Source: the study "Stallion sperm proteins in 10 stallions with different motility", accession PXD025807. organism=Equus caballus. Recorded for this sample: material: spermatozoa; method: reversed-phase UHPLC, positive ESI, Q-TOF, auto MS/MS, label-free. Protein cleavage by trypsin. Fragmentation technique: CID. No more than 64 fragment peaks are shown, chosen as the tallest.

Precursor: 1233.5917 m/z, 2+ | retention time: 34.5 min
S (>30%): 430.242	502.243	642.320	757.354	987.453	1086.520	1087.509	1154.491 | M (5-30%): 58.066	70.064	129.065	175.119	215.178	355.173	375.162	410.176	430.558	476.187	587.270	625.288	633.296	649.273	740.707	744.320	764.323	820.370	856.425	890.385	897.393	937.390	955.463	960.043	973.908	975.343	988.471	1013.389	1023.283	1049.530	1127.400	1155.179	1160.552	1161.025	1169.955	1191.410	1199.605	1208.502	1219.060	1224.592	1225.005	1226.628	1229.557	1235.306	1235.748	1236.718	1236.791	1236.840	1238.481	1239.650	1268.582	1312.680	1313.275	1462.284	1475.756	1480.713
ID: FPWAMEGATYILVMVDPDAPSR
Conf.: 99%
Competing matches: nothing close
Chemical formula: C113H168N26O32S2 | Calculated monoisotopic mass: 2465.1759 Da | Precursor mass error: -2.9 ppm | Explained intensity: 43% | Cleavages seen: 13 of 21 | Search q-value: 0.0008 | Source protein: Phosphatidylethanolamine binding protein 4 (PEBP4, A0A9L0T910) | Location: 190-211 | Organism: Equus caballus | Residues whose order the peaks leave open: F1-A4, E6-A8, P17-D18, A19-S21
Marked peaks: 70.06 -> imm(P), 129.07 -> int GA, 175.12 -> y1, 430.24 -> y4, 502.24 -> b4, 625.29 -> y6-NH3, 633.30 -> b5, 642.32 -> y6, 744.32 -> b6-H2O, 757.35 -> y7, 856.43 -> y8, 890.39 -> b8, 987.45 -> y9, 1086.52 -> y10, 1154.49 -> b10, 1199.61 -> y11, 1224.59 -> parent-H2O++, 1312.68 -> y12, 1475.76 -> y13